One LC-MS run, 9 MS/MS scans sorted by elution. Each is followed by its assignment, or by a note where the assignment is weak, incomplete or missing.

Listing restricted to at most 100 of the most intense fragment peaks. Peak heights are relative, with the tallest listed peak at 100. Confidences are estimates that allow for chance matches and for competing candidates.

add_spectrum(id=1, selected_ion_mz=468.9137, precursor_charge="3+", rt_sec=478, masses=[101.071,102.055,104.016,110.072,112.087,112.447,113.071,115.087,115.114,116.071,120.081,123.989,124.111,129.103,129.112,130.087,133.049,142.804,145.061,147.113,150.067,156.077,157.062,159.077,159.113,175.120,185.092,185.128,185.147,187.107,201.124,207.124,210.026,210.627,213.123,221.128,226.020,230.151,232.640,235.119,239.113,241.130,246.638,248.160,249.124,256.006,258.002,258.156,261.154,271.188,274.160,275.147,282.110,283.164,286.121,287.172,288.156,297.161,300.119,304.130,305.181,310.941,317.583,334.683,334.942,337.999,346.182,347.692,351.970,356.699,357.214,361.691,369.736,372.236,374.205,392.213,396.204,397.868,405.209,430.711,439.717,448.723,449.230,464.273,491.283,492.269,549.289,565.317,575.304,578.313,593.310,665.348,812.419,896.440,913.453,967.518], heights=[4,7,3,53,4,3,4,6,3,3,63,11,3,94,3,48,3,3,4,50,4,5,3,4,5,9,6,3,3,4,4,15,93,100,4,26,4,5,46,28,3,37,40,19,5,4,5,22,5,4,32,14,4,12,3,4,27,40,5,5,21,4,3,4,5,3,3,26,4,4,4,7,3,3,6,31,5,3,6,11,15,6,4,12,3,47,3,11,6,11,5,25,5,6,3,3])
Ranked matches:
#1 TRPHTFSSVSGTK | 99%
Molecular formula: C60H97N19O20; Bond coverage: 10 of 12
What each peak is: y1 +K = 147.11; y2 +T = 248.16; y3 +G = 305.18; y4 +S = 392.21; y5 +V = 491.28; y6 +S = 578.31; y7 +S = 665.35; y8 +F = 812.42; y9 +T = 913.45; b2 +TR = 258.16; b4 +PH = 492.27; b4 2+ = 246.64; b5 +T = 593.31; b5 2+ = 297.16; y1-H2O = 129.10; y1-NH3 = 130.09; y2-H2O = 230.15; y2-NH3 2+ = 116.07; y3-H2O = 287.17; y3-NH3 = 288.16; y4-H2O = 374.21; b2-NH3 = 241.13; b5-H2O = 575.30; b6-H2O 2+ = 361.69; b7-H2O 2+ = 405.21; b8-H2O = 896.44; b8-H2O 2+ = 448.72; a4 = 464.27; a5 = 565.32; int(SG) = 145.06; int(GT) = 159.08; int(SV-CO) = 159.11; int(SV) = 187.11; int(PH-CO) = 207.12; int(TF-CO) = 221.13; int(PH) = 235.12; int(HT) = 239.11; int(TF) = 249.12; imm(H) = 110.07; imm(R-NH3) = 112.09; imm(F) = 120.08; imm(R) = 129.11

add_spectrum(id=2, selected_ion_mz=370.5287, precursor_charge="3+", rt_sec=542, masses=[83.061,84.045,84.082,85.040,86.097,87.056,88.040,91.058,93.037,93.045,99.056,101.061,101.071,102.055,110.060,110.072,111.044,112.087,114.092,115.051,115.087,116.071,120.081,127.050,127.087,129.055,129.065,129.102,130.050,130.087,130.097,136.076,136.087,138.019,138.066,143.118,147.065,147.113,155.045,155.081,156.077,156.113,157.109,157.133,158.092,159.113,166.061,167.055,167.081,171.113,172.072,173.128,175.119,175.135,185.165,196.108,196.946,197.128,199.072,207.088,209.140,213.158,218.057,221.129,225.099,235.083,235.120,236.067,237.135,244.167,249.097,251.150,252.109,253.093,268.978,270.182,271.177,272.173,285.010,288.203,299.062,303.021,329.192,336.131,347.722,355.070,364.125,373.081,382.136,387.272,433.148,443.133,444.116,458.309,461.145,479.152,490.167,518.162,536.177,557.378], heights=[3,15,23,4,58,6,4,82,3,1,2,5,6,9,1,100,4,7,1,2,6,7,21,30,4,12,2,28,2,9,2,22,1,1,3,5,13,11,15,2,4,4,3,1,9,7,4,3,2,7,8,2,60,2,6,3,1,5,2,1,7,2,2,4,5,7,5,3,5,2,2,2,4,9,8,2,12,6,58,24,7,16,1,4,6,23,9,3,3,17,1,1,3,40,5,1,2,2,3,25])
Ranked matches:
#1 GNEDHVAVIR | 99%
Molecular formula: C46H76N16O16; Bond coverage: 7 of 9
What each peak is: y1 +R = 175.12; y2 +I = 288.20; y3 +V = 387.27; y4 +A = 458.31; y5 +V = 557.38; y6 2+ +H = 347.72; b2 +GN = 172.07; y1-H2O = 157.11; y1-NH3 = 158.09; y2-NH3 = 271.18; b2-NH3 = 155.05; b5-NH3 = 536.18; int(VAV) = 270.18; int(EDH-H2O) = 364.13; int(EDH) = 382.14; imm(E-H2O) = 84.05; imm(L/I) = 86.10; imm(N) = 87.06; imm(D) = 88.04; imm(E) = 102.06; imm(H) = 110.07; imm(R-NH3) = 112.09

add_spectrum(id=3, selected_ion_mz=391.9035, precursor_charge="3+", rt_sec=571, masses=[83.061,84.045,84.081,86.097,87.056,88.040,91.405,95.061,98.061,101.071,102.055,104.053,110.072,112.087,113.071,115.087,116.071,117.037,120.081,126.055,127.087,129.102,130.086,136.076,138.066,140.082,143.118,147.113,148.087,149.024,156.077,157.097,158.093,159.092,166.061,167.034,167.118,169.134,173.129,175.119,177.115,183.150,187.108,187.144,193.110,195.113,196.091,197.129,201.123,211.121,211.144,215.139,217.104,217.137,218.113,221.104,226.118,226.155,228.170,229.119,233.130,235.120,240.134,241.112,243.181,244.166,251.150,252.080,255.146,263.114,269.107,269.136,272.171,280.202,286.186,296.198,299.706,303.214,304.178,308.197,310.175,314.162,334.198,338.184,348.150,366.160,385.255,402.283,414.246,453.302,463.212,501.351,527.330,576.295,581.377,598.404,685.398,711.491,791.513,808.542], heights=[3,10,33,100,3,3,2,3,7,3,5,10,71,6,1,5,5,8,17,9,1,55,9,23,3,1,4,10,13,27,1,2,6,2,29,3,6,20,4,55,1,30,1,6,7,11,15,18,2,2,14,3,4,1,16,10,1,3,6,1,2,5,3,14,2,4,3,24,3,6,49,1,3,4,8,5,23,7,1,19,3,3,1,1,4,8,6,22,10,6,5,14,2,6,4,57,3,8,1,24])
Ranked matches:
#1 MHPPLPVVKR | 99%
Molecular formula: C54H92N16O11S; Bond coverage: 8 of 9
What each peak is: y1 +R = 175.12; y2 +K = 303.21; y3 +V = 402.28; y4 +V = 501.35; y5 +P = 598.40; y5 2+ = 299.71; y6 +L = 711.49; y7 +P = 808.54; y8 2+ +P = 453.30; b2 +MH = 269.11; b3 +P = 366.16; b4 +P = 463.21; b5 +L = 576.30; y1-NH3 = 158.09; y2-NH3 = 286.19; y3-NH3 = 385.26; y5-NH3 = 581.38; y7-NH3 = 791.51; b3-H2O = 348.15; a2 = 241.11; int(PP-CO) = 167.12; int(PV-CO) = 169.13; int(PL-CO) = 183.15; int(PP) = 195.11; int(PV) = 197.13; int(PL) = 211.14; int(VK) = 228.17; int(HP) = 235.12; int(PVV) = 296.20; int(PPL) = 308.20; imm(K-NH3) = 84.08; imm(L/I) = 86.10; imm(M) = 104.05; imm(H) = 110.07; imm(R-NH3) = 112.09

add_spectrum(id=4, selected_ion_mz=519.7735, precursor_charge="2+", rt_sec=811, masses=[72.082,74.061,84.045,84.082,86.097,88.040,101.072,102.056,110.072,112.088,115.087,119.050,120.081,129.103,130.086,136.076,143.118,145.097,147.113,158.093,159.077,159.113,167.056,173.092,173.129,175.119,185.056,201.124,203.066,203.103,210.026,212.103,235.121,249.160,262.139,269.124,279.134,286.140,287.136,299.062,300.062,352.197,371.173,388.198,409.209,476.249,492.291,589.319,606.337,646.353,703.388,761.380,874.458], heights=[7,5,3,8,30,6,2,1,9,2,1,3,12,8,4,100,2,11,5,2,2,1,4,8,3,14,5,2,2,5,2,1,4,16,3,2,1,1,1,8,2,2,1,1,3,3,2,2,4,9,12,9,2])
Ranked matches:
#1 TAYPNGFIR | 99%
Molecular formula: C48H71N13O13; Bond coverage: 5 of 8
What each peak is: y1 +R = 175.12; y4 +GFI = 492.29; y5 +N = 606.34; y6 +P = 703.39; y6 2+ = 352.20; b2 +TA = 173.09; y1-NH3 = 158.09; a1 = 74.06; a2 = 145.10; int(PN) = 212.10; int(PNG) = 269.12; imm(L/I) = 86.10; imm(R-NH3) = 112.09; imm(F) = 120.08; imm(Y) = 136.08

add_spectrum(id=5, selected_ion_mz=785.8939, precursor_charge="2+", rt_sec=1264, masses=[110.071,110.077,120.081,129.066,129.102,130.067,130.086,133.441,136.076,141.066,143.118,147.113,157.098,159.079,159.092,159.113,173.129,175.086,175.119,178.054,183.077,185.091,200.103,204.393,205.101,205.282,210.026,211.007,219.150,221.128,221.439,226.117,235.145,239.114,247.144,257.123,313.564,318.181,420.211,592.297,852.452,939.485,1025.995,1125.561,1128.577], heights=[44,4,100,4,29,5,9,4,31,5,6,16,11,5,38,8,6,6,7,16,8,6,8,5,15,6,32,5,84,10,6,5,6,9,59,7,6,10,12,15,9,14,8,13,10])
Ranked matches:
#1 FVAQGESFLTASADK | 99%
Molecular formula: C70H107N17O24; Bond coverage: 8 of 14
What each peak is: y1 +K = 147.11; y4 +SAD = 420.21; y6 +TA = 592.30; y8 +FL = 852.45; y9 +S = 939.49; y11 +GE = 1125.56; b2 +FV = 247.14; b3 +A = 318.18; y1-H2O = 129.10; y1-NH3 = 130.09; a2 = 219.15; int(AS-H2O) = 141.07; int(AS) = 159.08; int(AQ) = 200.10; imm(F) = 120.08

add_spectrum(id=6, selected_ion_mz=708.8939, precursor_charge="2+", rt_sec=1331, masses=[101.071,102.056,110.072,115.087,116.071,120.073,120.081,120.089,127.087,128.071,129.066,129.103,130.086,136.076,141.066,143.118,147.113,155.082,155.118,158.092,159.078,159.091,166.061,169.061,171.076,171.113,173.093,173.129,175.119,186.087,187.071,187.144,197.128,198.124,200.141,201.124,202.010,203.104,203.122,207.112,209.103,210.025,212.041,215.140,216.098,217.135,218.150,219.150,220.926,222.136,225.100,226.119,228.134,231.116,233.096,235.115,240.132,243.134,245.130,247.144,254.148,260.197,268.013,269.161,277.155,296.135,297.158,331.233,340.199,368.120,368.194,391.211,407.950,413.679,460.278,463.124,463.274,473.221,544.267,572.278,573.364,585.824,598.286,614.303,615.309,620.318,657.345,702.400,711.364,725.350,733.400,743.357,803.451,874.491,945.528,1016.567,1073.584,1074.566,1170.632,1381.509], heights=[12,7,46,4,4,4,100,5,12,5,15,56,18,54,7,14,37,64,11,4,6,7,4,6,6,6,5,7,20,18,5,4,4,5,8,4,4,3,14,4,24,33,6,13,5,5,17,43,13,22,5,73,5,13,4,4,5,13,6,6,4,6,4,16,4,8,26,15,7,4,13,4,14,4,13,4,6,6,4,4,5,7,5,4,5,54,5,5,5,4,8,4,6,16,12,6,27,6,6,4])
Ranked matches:
#1 FVPGAAATEIELAK | 99%
Molecular formula: C65H105N15O20; Bond coverage: 12 of 13
What each peak is: y1 +K = 147.11; y2 +A = 218.15; y3 +L = 331.23; y4 +E = 460.28; y5 +I = 573.36; y6 +E = 702.40; y7 +T = 803.45; y8 +A = 874.49; y9 +A = 945.53; y10 +A = 1016.57; y11 +G = 1073.58; y12 +P = 1170.63; y12 2+ = 585.82; b2 +FV = 247.14; y1-H2O = 129.10; y1-NH3 = 130.09; y2-H2O = 200.14; y2-NH3 = 201.12; a2 = 219.15; int(PGA) = 226.12; int(VPG) = 254.15; int(PGAA) = 297.16; int(PGAAA) = 368.19; int(TEIE) = 473.22; imm(E) = 102.06; imm(F) = 120.08

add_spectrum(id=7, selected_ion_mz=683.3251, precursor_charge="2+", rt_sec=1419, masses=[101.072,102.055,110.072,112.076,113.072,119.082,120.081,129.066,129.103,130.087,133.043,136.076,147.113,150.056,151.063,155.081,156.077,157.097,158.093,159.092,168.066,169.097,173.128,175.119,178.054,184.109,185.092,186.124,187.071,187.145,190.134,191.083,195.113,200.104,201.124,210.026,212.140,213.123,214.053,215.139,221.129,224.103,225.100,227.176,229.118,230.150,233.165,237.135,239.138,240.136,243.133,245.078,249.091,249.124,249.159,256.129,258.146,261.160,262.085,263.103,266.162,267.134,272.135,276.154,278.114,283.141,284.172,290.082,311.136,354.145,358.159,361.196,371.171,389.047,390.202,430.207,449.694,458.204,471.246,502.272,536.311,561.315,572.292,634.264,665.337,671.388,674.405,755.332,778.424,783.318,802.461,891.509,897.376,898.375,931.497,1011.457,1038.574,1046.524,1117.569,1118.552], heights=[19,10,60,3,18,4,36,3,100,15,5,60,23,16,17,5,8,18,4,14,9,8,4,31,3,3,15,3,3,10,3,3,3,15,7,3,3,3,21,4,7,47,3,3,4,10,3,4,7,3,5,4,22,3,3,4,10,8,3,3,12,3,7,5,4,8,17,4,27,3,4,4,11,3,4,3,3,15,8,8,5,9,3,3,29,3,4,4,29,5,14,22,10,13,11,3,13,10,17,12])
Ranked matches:
#1 TM[+15.9949]ADEGAISLWR | 90%
Molecular formula: C58H92N16O20S; Bond coverage: 8 of 11
What each peak is: y1 +R = 175.12; y2 +W = 361.20; y4 +SL = 561.32; y5 +I = 674.41; y7 +GA = 802.46; y8 +E = 931.50; y9 +D = 1046.52; y10 +A = 1117.57; b2 +TM[+15.9949] = 249.09; y1-NH3 = 158.09; b2-CH4SO = 185.09; b3-CH4SO = 256.13; imm(E) = 102.06; imm(W) = 159.09

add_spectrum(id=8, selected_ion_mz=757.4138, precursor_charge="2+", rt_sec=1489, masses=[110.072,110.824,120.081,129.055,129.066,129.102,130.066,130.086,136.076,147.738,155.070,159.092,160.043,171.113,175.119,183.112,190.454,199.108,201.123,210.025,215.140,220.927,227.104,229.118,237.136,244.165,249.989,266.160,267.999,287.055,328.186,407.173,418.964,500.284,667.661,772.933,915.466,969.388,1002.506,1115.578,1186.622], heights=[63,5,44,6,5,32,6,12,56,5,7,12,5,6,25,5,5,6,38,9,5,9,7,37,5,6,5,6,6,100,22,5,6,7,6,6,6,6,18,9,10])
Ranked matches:
#1 DLVALSGGHTIGFAR | 45%
#2 DLVALSGGHTLGFAR | 45%
These differ only by I and L, which have the same mass.
What each peak is, assuming the first: y1 +R = 175.12; y9 = 915.47; y10 +S = 1002.51; y11 +L = 1115.58; y12 +A = 1186.62; b2 +DL = 229.12; b3 +V = 328.19; a2 = 201.12; int(VA) = 171.11; int(TI) = 215.14; imm(H) = 110.07; imm(F) = 120.08

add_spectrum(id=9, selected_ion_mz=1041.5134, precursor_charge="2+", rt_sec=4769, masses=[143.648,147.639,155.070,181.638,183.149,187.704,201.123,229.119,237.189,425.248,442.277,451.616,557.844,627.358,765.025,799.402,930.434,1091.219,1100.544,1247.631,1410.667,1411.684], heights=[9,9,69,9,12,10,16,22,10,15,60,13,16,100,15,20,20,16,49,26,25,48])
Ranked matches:
#1 DLIGAAMYFGLMGDGQPIGR | 90%
Molecular formula: C92H144N24O27S2; Bond coverage: 8 of 19
What each peak is: y4 = 442.28; y6 +GQ = 627.36; y8 +GD = 799.40; y9 +M = 930.43; y11 +GL = 1100.54; y12 +F = 1247.63; y13 +Y = 1410.67; b2 +DL = 229.12; y4-NH3 = 425.25; a2 = 201.12

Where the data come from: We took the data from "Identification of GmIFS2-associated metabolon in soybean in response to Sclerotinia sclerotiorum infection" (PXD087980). The biological source of the sample is Glycine max. The study looks for proteins that associate with soybean isoflavone synthase 2 (GmIFS2) in stems infected with Sclerotinia sclerotiorum, to characterise the isoflavonoid metabolon linked to glyceollin biosynthesis. GmIFS2-YFP transgenic plants were pulled down with anti-GFP beads and compared with wild-type extracts spiked with recombinant YFP, with three biological replicates per group. Stem protein extract; anti-GFP magnetic bead co-IP; on-bead trypsin digestion; HLB cleanup; Easy-nLC 1000 C18 nano-LC, 150 min gradient; Q Exactive top-10 DDA, m/z 300–2000. Digested with trypsin. Acquisition was done on Q Exactive.